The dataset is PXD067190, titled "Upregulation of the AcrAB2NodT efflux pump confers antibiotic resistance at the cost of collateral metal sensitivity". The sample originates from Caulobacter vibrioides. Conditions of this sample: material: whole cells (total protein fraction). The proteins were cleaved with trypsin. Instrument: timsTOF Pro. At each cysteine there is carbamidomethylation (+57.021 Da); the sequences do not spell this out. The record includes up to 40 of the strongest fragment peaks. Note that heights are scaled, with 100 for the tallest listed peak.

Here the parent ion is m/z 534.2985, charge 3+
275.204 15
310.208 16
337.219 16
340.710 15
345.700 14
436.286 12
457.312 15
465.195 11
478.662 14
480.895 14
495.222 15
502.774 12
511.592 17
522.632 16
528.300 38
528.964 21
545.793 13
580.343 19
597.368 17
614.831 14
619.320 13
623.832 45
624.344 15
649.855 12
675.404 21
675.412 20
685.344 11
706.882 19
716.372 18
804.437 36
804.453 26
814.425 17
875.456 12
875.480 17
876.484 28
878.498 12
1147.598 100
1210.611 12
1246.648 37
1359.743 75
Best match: QILVGSQAEAESIKK (50%); alternatively QIIVGSQAEAESIKK (50%)
Neutral mass: 1599.874 Da
Peak identities, assuming the first:
275.204: y2+
337.219: b3-H2O+
436.286: b4-H2O+
457.312: y4-H2O+
528.300: p-H2O+++
545.793: y10++
580.343: b6-H2O+
614.831: y12-H2O++
623.832: y12++
675.404: y6+
804.453: y7+
875.480: y8+
1147.598: y11+
1246.648: y12+
1359.743: y13+